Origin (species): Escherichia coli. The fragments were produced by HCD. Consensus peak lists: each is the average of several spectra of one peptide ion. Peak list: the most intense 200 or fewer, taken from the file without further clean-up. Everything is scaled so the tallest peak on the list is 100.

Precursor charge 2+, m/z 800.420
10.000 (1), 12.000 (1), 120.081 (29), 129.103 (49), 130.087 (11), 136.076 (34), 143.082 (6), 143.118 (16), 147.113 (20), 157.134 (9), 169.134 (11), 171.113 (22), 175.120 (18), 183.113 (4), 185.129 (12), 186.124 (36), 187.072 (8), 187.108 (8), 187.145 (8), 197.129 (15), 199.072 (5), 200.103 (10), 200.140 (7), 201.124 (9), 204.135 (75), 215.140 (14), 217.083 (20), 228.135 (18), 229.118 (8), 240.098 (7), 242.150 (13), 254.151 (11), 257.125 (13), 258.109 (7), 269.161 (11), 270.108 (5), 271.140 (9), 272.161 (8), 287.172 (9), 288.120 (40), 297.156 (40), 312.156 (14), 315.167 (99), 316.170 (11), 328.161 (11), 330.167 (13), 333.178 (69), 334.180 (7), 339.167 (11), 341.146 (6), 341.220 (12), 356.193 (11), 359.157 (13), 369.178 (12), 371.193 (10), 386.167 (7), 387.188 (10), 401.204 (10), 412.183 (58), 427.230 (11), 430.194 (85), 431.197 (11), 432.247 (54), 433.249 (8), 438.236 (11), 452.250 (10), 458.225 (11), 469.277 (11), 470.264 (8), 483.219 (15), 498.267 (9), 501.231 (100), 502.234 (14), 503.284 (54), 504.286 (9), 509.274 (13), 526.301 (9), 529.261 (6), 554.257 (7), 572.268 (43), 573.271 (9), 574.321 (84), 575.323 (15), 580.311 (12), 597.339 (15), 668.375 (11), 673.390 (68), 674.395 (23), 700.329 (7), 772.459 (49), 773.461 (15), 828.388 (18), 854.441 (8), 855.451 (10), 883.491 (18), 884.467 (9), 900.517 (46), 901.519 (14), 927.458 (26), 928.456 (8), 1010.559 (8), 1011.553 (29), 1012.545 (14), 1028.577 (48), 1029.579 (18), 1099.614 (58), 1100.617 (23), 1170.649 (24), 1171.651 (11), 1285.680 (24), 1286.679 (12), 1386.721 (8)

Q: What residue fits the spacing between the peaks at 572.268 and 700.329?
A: The difference is 128.061, which corresponds to glutamine (Q), residue mass 128.059.

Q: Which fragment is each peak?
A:
147.113  y1
204.135  y2
333.178  y3
432.247  y4
503.284  y5
574.321  y6
673.390  y7
772.459  y8
900.517  y9
1028.577  y10
1099.614  y11
1170.649  y12
1285.680  y13
1386.721  y14
315.167  b3
430.194  b4
501.231  b5
572.268  b6
700.329  b7
828.388  b8
927.458  b9
129.103  y1-H2O
130.087  y1-NH3
187.108  y2-NH3
883.491  y9-NH3
1010.559  y10-H2O
1011.553  y10-NH3
297.156  b3-H2O
412.183  b4-H2O
483.219  b5-H2O
554.257  b6-H2O
186.124  a2
287.172  a3
143.082  AA internal
143.118  VA-CO internal
171.113  VA internal
187.072  DA internal
187.145  LT-CO internal
197.129  LT-H2O internal
199.072  TD-H2O internal
200.103  AQ internal
200.140  QV-CO internal
201.124  VE-CO internal
215.140  LT internal
217.083  TD internal
228.135  QV internal
229.118  VE internal
242.150  VAA internal
257.125  QQ internal
258.109  DAA internal
270.108  TDA-H2O internal
271.140  AAQ internal
288.120  TDA internal
312.156  LTD-H2O internal
328.161  AQQ internal
330.167  LTD internal
341.220  VVAA internal
356.193  QQV internal
359.157  TDAA internal
371.193  AAVE internal
386.167  DAAQ internal
401.204  LTDA internal
427.230  AQQV internal
316.170  b3 M+1
334.180  y3 M+1
431.197  b4 M+1
433.249  y4 M+1
502.234  b5 M+1
504.286  y5 M+1
573.271  b6 M+1
575.323  y6 M+1
674.395  y7 M+1
773.461  y8 M+1
901.519  y9 M+1
928.456  b9 M+1
1012.545  y10-NH3 M+1
1029.579  y10 M+1
1100.617  y11 M+1
1171.651  y12 M+1
1286.679  y13 M+1

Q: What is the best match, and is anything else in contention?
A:
1. (+43.01)-GLTDAAQQVVAAVEGK - very strong

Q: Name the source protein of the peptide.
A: Succinate--CoA ligase [ADP-forming] subunit beta (sucC, P0A836), residues 373 to 388.

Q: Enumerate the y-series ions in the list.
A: y1, y2, y3, y4, y5, y6, y7, y8, y9, y10, y11, y12, y13 and y14.

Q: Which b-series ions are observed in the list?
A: b3, b4, b5, b6, b7, b8 and b9.